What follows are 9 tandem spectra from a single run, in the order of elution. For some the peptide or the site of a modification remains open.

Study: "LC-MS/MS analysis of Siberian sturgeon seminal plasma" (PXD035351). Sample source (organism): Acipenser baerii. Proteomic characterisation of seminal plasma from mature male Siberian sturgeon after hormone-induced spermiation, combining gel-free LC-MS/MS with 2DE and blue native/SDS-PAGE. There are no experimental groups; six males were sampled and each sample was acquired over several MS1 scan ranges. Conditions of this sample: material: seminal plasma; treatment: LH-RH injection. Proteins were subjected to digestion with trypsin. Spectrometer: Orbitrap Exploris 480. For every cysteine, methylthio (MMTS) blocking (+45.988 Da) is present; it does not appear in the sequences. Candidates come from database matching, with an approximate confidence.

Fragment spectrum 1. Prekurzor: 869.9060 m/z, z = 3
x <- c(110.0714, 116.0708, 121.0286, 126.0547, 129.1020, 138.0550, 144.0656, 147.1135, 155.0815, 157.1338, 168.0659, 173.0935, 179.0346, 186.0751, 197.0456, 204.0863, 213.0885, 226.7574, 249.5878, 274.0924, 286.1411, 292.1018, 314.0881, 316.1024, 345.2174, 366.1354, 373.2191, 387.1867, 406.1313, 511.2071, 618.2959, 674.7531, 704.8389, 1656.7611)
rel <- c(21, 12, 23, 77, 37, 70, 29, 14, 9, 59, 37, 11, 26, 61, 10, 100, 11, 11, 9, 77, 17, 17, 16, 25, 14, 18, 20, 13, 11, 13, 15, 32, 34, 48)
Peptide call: not identified
Measured neutral mass: 2606.696 Da

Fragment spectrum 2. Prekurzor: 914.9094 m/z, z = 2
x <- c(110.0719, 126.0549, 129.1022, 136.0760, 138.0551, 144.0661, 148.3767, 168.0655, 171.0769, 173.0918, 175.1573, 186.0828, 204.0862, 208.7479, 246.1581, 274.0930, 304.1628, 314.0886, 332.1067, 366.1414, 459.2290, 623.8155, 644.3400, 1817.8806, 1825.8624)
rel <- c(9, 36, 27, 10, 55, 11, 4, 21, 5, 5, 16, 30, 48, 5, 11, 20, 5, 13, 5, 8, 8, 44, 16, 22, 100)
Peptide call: no peptide assigned
Measured neutral mass: 1827.804 Da

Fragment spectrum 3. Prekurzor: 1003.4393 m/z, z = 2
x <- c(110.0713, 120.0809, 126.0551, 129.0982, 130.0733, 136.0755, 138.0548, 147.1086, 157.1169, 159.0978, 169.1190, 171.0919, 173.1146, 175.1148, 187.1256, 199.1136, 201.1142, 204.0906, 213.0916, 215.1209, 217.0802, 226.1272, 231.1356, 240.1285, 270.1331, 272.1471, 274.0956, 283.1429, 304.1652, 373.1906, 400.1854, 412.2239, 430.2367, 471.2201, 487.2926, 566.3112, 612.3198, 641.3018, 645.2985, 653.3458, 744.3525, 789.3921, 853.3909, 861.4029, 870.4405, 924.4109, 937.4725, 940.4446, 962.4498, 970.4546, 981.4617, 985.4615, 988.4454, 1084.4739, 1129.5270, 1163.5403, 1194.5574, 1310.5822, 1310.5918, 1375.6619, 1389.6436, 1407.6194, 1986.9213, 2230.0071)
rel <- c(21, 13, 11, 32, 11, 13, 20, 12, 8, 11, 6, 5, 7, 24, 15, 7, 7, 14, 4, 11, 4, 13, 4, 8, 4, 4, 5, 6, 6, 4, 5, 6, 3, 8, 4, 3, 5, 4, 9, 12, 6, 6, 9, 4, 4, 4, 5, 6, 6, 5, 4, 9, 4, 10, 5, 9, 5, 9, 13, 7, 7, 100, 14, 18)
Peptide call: DVGQAQPPEGSGDDSPFFR
Confidence in the match: probable
Formula: C86H124N24O32 | Bond coverage: 7 of 18 | Measured neutral mass: 2004.864 Da | Stretches of unproven order: D1-Q4, P8-E9, G10-D14, P16-R19
Peak annotations: 1407.62 -> y13; 120.08 -> immonium F; 653.35 -> y5; 1084.47 -> y10; 1310.58 -> y12; 471.22 -> b5; 400.19 -> b4; 566.31 -> y4

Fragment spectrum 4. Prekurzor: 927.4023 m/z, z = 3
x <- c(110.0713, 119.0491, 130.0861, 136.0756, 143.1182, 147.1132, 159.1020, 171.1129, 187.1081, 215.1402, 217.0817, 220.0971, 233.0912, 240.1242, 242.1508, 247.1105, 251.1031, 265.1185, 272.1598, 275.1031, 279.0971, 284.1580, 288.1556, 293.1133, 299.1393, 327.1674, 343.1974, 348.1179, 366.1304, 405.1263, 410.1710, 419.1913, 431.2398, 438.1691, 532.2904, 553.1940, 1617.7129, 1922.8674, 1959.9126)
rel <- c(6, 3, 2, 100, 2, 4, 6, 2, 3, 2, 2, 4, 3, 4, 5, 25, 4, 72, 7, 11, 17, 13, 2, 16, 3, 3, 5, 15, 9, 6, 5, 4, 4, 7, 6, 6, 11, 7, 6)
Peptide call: unidentified
Measured neutral mass: 2779.185 Da

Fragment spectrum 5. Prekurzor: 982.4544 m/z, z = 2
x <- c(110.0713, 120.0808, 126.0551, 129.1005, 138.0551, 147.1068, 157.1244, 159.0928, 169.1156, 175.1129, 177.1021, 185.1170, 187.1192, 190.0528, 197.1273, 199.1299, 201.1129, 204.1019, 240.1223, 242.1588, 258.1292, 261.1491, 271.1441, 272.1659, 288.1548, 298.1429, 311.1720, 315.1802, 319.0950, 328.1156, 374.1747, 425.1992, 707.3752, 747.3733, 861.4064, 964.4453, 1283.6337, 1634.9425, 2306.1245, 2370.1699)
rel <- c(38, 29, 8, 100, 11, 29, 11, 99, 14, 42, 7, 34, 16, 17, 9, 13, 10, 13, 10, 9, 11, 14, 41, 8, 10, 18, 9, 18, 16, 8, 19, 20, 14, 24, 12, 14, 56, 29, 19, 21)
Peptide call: (+42.01)-M(+15.99)EWKPMEINPEM(+15.99)LNK
Confidence in the match: probable
Formula: C85H134N20O27S3 | Bond coverage: 4 of 14 | Measured neutral mass: 1962.894 Da | Stretches of unproven order: W3-I8, P10-K15
Peak annotations: 129.10 -> y1-18; 159.09 -> immonium W; 747.37 -> y6; 190.05 -> b1; 319.10 -> b2; 861.41 -> y7

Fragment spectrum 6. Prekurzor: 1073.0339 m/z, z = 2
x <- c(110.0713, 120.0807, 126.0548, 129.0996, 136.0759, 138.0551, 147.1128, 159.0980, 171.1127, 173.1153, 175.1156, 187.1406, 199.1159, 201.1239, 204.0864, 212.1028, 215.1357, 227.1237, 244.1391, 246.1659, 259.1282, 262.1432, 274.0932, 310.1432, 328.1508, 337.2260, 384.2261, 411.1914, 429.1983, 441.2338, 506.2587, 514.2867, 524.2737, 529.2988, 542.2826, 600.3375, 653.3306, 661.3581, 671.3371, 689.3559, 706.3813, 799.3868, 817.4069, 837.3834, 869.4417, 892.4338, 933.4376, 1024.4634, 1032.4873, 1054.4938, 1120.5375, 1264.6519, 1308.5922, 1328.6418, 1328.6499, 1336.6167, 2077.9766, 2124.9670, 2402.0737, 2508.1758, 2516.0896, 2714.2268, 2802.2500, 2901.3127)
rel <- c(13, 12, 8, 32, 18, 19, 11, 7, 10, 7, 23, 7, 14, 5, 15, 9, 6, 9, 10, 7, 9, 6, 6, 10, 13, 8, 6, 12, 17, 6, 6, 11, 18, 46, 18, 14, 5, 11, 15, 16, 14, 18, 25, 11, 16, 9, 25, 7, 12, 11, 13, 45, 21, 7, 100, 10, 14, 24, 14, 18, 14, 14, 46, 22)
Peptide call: TPETLFQPSNIGMEAPGIDK
Confidence in the match: probable
Formula: C94H149N23O32S | Bond coverage: 9 of 19 | Measured neutral mass: 2144.053 Da | Stretches of unproven order: T1-E3, P8-E14, P16-I18
Peak annotations: 1328.65 -> y13; 529.30 -> y5; 817.41 -> b7; 542.28 -> b5; 524.27 -> b5-18; 429.20 -> b4; 689.36 -> b6; 671.34 -> b6-18; 600.34 -> y6; 328.15 -> b3; 411.19 -> b4-18; 120.08 -> immonium F; 147.11 -> y1; 514.29 -> a5; 661.36 -> a6; 171.11 -> a2; 310.14 -> b3-18; 441.23 -> int. PETL; 262.14 -> y2

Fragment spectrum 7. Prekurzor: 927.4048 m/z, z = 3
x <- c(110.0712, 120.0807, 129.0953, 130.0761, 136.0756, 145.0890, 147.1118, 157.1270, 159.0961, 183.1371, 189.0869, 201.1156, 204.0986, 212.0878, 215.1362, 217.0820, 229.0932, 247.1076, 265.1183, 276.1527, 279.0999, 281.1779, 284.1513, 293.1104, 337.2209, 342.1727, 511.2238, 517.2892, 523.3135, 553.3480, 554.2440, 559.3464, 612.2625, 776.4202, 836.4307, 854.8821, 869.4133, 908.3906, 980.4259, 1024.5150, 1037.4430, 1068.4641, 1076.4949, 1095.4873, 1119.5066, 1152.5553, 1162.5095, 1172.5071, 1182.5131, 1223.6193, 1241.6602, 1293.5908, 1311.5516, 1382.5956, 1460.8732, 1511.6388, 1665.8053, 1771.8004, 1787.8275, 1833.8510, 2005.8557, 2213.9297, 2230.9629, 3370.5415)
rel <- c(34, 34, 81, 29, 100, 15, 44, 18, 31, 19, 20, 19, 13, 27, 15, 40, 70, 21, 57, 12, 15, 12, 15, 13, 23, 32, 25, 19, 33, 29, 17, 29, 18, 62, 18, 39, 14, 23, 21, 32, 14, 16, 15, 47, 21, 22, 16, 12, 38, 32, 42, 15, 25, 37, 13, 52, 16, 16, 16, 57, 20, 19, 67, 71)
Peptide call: no confident match
Measured neutral mass: 2779.193 Da

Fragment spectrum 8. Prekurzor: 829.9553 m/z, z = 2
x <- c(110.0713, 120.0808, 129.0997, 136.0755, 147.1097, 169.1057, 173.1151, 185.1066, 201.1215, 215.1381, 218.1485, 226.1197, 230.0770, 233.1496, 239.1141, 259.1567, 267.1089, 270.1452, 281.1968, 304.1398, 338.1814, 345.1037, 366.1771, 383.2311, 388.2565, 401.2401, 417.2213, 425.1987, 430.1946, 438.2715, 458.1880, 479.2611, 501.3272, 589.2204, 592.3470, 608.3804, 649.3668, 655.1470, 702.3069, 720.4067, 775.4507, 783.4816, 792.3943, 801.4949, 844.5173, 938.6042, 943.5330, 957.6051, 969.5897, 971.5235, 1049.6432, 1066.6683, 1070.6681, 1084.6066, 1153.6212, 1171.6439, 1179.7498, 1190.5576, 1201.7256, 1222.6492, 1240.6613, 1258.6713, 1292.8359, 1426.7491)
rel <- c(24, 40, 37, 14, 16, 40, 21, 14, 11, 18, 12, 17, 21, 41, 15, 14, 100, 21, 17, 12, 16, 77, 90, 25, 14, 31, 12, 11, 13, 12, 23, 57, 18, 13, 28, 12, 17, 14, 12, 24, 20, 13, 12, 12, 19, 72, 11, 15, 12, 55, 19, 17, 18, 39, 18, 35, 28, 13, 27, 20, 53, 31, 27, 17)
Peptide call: ISISSSLAPSPVMKNK
Confidence in the match: favoured
Measured neutral mass: 1657.896 Da
Peak annotations: 971.52 -> y9; 1240.66 -> y12-18; 1084.61 -> y10; 129.10 -> y1-18; 1171.64 -> y11; 401.24 -> b4; 1258.67 -> y12; 383.23 -> b4-18; 1153.62 -> y11-18; 147.11 -> y1; 201.12 -> b2

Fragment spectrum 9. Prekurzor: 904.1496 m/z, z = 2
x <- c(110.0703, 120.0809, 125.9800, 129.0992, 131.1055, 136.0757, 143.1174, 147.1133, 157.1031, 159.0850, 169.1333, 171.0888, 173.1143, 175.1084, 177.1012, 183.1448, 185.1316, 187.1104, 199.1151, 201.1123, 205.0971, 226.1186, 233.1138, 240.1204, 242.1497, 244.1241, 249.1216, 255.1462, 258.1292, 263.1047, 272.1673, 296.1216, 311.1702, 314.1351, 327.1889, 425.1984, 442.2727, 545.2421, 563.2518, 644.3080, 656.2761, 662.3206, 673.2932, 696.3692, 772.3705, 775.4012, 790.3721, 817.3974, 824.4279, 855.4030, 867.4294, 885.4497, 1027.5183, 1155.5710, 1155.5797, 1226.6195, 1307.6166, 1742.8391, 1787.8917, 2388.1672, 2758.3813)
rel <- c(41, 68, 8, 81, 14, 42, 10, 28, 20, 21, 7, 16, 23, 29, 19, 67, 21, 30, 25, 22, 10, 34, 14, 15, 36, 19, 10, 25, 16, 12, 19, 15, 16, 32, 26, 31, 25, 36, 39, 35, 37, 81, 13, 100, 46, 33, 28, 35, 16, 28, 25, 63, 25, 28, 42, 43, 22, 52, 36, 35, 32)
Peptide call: no reliable match
Measured neutral mass: 1806.285 Da